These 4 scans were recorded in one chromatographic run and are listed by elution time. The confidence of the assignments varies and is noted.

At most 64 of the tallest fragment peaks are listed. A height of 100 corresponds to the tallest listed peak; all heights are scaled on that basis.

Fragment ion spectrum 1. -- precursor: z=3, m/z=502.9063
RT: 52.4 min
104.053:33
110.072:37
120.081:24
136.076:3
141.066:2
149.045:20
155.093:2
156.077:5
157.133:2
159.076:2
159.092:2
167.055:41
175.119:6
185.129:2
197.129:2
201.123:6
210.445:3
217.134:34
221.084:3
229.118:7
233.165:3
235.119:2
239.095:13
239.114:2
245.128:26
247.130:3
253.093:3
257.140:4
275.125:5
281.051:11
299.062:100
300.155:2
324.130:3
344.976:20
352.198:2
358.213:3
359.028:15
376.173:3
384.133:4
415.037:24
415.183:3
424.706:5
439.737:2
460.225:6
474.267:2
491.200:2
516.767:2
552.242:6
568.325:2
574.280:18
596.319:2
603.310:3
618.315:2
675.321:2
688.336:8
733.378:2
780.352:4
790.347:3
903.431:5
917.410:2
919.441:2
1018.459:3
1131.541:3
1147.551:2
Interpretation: no reliable match

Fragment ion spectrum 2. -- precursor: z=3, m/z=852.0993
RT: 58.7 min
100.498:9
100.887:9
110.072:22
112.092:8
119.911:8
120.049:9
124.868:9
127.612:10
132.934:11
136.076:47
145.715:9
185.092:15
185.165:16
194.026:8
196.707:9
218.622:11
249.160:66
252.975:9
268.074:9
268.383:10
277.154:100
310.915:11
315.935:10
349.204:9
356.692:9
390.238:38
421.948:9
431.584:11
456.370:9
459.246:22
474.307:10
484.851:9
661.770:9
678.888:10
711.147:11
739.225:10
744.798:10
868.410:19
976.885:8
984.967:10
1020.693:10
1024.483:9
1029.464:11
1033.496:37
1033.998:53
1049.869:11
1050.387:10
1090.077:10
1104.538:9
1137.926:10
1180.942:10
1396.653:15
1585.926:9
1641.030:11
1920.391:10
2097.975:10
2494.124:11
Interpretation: YLLVPSASQTVYQHVFFDHFR
Reliability: 90%
Mods: none | Chemical formula: C122H172N30O31 | Matched intensity: 50% | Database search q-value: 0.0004
Fragment assignments: y3 = 459.246 | y6 = 868.410 | y8 = 1104.538 | y16^2+ = 984.967 | y17^2+ = 1033.496 | b2 = 277.154 | b3 = 390.238 | y17-H2O^2+ = 1024.483 | a2 = 249.160 | internal-PS = 185.092 | Imm-H = 110.072 | Imm-Y = 136.076 | y17^2+ isotope = 1033.998

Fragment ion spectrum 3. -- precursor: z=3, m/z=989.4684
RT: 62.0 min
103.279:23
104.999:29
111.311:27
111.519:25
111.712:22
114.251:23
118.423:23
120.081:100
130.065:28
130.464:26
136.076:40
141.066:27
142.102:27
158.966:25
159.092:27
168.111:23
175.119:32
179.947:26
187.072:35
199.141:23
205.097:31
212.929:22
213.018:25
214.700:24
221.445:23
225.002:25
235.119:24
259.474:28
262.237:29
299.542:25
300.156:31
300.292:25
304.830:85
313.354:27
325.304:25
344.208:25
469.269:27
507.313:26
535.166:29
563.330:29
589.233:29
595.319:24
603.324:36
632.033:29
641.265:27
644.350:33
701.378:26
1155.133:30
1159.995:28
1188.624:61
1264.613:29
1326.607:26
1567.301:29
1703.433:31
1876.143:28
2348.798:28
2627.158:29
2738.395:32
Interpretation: GEIFGEFGDYYNWTVPHTIHGVNWK
Reliability: 60%
Fragment assignments: y5 = 603.324 | y10 = 1188.624 | y11^2+ = 644.350 | b2 = 187.072 | b3 = 300.156 | Imm-F = 120.081 | Imm-Y = 136.076 | Imm-W = 159.092

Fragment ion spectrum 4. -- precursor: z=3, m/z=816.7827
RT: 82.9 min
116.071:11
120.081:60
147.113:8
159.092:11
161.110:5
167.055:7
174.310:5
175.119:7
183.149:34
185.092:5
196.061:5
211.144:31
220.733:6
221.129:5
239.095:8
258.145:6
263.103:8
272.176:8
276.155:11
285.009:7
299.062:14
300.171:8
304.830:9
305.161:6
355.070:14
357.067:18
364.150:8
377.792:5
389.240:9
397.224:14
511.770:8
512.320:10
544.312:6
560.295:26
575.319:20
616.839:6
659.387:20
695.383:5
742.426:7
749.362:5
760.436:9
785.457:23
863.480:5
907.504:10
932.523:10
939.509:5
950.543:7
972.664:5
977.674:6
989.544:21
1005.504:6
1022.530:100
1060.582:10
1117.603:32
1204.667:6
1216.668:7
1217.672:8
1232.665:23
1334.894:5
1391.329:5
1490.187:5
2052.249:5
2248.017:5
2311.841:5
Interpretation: RLEIFTFDPLVGAGFPIWLEK
Reliability: 99%
Mods: none | Chemical formula: C120H178N26O29 | Matched intensity: 73% | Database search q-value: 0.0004
Fragment assignments: y1 = 147.113 | y2 = 276.155 | y3 = 389.240 | y4 = 575.319 | y6 = 785.457 | y7 = 932.523 | y8 = 989.544 | y9 = 1060.582 | y10 = 1117.603 | y11 = 1216.668 | b4 = 512.320 | b5 = 659.387 | b6 = 760.436 | b7 = 907.504 | b8 = 1022.530 | b8^2+ = 511.770 | b9^2+ = 560.295 | b10 = 1232.665 | b10^2+ = 616.839 | y2-H2O = 258.145 | b6-H2O = 742.426 | b8-NH3 = 1005.504 | a10 = 1204.667 | internal-PL-CO = 183.149 | internal-PL = 211.144 | internal-FD = 263.103 | internal-IW-CO = 272.176 | internal-IW = 300.171 | internal-TFD = 364.150 | internal-PIW = 397.224 | Imm-F = 120.081 | Imm-W = 159.092 | y11 isotope = 1217.672

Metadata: Enzyme: trypsin. Instrument of acquisition: Q Exactive.